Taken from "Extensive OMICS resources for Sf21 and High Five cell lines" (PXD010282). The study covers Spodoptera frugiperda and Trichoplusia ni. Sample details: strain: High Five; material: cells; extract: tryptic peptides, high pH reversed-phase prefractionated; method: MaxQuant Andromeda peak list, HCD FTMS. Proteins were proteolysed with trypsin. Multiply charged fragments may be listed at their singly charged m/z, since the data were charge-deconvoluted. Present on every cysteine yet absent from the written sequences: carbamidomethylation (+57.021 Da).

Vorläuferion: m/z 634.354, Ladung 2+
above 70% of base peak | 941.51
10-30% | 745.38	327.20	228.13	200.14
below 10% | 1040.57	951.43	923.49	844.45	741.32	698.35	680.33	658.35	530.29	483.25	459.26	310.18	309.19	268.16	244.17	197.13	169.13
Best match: NLVPVSQASQPK
Confidence in the match: 99%
Modified residues: none
Calculated mass: 1266.6932 Da
Share of listed intensity explained: 92%
Protein match: RNA binding protein fox-1 homolog 3 (LOC113504662, A0A7E5WQ59)
Residues: 165-176
Taxon: Trichoplusia ni
Annotated peaks:
941.51  y9
228.13  b2
327.20  b3
200.14  a2
745.38  y7
1040.57  y10
244.17  y2
169.13  VP-CO internal
197.13  VP internal
459.26  y4
530.29  y5
844.45  y8
483.25  PVSQA internal
310.18  b3-NH3
923.49  y9-H2O
309.19  b3-H2O
658.35  y6